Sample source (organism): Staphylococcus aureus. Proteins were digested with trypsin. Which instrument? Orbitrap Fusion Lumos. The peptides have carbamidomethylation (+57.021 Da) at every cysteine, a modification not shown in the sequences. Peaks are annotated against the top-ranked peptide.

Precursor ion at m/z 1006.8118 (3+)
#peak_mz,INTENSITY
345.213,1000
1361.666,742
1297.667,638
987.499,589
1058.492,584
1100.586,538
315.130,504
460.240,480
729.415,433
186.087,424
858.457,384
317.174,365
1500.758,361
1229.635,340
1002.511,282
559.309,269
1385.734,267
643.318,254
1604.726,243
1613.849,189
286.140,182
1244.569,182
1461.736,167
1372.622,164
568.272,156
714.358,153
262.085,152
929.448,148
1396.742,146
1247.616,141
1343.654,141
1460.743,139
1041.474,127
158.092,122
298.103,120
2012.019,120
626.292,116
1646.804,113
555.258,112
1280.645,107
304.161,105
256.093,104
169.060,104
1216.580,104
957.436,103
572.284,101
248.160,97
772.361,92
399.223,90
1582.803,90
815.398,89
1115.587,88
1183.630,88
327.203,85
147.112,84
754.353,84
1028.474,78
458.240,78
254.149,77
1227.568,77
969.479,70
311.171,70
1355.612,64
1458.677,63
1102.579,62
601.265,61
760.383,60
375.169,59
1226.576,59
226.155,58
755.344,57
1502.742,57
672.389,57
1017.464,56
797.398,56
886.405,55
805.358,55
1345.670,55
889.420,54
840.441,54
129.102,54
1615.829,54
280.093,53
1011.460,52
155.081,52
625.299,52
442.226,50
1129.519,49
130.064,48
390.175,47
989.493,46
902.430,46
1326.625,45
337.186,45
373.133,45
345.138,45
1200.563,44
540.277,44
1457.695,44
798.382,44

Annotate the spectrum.
129.102 y1-H2O, 147.112 y1, 155.081 internal PG, 158.092 a2, 169.060 b2-NH3, 186.087 b2, 248.160 y2, 254.149 internal PGV, 262.085 internal NM(ox), 298.103 b3-NH3, 311.171 internal PGVG, 315.130 b3, 327.203 y3-H2O, 345.138 internal TNE, 345.213 y3, 375.169 internal NM(ox)L, 390.175 internal GFNA, 399.223 internal EGIV, 442.226 y4-H2O, 458.240 internal PGVGF, 460.240 y4, 540.277 a6, 559.309 y5, 568.272 b6, 572.284 internal PGVGFN, 625.299 b7, 672.389 y6, 729.415 y7, 754.353 b8-H2O, 755.344 b8-NH3, 772.361 b8, 815.398 y14-NH3 2+, 840.441 y8-H2O, 858.457 y8, 886.405 b9, 929.448 a10, 957.436 b10, 969.479 y9-H2O, 987.499 y9, 1011.460 b11-NH3, 1028.474 b11, 1058.492 y19-NH3 2+, 1100.586 y10, 1129.519 b12, 1247.616 y11, 1297.667 y12-CH4SO, 1343.654 y12-H2O, 1361.666 y12, 1372.622 b14, 1460.743 y13, 1461.736 y13 M+1, 1582.803 y14-CH4SO, 1646.804 y14

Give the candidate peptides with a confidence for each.
NAEPGVGFNAATNEWVNM(ox)LEEGIVDPTK (very strong)